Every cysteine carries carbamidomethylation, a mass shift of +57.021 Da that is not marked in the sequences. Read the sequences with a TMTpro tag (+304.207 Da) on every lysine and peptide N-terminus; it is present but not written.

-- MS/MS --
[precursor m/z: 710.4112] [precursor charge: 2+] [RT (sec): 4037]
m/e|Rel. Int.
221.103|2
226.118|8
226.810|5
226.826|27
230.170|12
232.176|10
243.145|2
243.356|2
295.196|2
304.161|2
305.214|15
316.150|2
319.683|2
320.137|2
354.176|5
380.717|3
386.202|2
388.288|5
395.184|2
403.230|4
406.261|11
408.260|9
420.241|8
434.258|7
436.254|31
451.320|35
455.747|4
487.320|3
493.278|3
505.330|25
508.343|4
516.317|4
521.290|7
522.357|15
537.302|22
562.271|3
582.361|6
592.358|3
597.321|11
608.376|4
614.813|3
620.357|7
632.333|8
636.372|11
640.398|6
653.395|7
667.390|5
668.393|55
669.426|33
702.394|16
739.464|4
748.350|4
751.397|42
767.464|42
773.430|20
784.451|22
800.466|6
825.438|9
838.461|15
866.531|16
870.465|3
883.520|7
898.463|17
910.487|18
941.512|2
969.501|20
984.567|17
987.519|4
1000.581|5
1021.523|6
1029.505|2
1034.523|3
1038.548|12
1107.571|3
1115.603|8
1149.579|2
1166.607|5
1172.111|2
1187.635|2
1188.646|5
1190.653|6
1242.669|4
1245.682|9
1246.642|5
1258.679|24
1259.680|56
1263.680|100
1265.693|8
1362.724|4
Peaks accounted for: y1 +K at 451.320; y2 +A at 522.357; y3 +F at 669.426; y4 +D at 784.451; y5 +V at 883.520; y6 +T at 984.567; b1 +M at 436.254; b2 +T at 537.302; b3 +V at 636.372; b4 +D at 751.397; b5 +F at 898.463; b6 +A at 969.501; y2-NH3 at 505.330; a1 at 408.260; a3 at 608.376; a5 at 870.465; a6 at 941.512; int(TVD) at 316.150; whole tag at 305.214
What it could be:
1. MTVDFAK (prob. 99%)
Modifications: only the fixed ones | Formula: C52[13C]14H108N10[15N]4O17S | Monoisotopic mass: 1418.8089 Da | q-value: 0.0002 | Precursor neutral mass: 1418.808 Da | Residues whose order the peaks leave open: none

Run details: The proteins were cleaved with trypsin. The peptides were measured on Orbitrap Fusion Lumos.